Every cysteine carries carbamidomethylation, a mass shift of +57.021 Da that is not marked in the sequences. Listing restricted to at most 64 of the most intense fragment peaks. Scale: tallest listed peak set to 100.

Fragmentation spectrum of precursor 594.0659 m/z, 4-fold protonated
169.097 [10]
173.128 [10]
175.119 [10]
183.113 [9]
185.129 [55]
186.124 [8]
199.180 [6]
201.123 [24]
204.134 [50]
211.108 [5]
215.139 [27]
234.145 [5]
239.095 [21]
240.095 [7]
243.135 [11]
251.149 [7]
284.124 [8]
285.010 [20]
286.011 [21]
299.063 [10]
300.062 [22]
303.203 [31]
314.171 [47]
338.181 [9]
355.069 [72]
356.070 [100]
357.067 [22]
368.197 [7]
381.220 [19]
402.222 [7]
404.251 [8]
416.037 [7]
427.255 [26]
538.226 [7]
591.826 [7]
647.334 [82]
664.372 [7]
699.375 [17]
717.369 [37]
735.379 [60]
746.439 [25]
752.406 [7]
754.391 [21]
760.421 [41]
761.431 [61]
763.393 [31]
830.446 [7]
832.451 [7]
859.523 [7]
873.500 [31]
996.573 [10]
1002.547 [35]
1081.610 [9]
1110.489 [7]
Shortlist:
1. LSHPVNSIEVDGEHITTQIVGK: 90%
Modified residues: none
Chemical formula: C103H169N29O35
Theoretical neutral mass: 2372.2336 Da
Precursor error: +0.4 ppm
Explained intensity: 28%
Bond coverage: 10 of 21
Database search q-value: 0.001
Protein: Propionyl-CoA carboxylase alpha chain, mitochondrial (pcca-1, Q19842)
Taxon: Caenorhabditis elegans
Observed mass: 2372.234 Da
Order not shown by the fragments: L1-S2, P4-S7, E9-D11, G12-E13, T16-I19, G21-K22
What each peak is: 173.128 (a2), 183.113 (b2-H2O), 186.124 (y2-H2O), 201.123 (b2), 204.134 (y2), 303.203 (y3), 338.181 (b3), 591.826 (y11 2+), 717.369 (b7-H2O), 735.379 (b7), 746.439 (y7), 754.391 (y14-H2O 2+), 763.393 (y14 2+), 830.446 (b8-H2O), 859.523 (y8), 996.573 (y9)

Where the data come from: The sample analysed here came from Caenorhabditis elegans. The sample: material: whole animals, neuronal proteins labelled by TurboID; genotype: pan-neuronal pkc-1(A160E) gain of function; pan-neuronal TurboID; time: young adult; extract: streptavidin-enriched proteins, total peptides. Protease used: trypsin. Peptides were fragmented with HCD and the spectra were recorded on Q Exactive HF.